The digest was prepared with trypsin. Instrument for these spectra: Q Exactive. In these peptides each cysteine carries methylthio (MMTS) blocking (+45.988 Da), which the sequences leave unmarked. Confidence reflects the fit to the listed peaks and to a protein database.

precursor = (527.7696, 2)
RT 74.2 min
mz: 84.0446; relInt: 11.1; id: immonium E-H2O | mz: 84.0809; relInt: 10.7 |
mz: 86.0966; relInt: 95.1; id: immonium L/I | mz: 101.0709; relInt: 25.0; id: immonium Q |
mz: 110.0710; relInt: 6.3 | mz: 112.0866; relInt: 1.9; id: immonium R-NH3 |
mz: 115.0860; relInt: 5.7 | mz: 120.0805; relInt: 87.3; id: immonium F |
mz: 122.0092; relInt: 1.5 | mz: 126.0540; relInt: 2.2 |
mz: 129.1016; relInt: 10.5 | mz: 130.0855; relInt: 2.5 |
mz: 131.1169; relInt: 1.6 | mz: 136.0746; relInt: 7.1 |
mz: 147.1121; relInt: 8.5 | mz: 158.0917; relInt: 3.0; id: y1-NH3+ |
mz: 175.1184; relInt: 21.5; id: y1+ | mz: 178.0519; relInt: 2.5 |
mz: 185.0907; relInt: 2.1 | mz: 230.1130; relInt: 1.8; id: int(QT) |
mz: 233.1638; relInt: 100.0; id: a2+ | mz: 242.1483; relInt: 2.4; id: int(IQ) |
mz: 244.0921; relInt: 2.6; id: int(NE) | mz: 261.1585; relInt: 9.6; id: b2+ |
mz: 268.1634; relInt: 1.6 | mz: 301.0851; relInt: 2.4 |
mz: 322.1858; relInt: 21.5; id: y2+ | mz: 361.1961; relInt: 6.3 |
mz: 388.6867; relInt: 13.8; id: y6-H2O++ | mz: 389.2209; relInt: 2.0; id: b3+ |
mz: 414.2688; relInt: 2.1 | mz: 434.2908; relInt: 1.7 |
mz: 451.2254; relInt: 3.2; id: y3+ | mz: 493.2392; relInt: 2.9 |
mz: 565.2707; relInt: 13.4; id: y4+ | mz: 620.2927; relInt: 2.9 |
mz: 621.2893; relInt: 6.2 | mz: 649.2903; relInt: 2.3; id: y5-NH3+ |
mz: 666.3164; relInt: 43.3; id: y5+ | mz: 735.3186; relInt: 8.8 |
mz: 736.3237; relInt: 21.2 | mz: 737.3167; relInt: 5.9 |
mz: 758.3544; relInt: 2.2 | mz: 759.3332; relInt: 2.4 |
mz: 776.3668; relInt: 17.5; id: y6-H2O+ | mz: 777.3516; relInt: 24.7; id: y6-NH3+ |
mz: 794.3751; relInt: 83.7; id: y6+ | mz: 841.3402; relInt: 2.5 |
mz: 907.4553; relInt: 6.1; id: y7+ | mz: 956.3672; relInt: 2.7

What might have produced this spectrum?
FIQTNEFR
Confidence: 0.99

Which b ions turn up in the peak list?
b2 and b3.

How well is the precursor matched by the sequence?
Theoretical m/z = 527.7694, thus error = +0.3 ppm.

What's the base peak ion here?
The peak at m/z 233.1638 is a2+: the first 2 residues (FI), charge 1+, minus CO.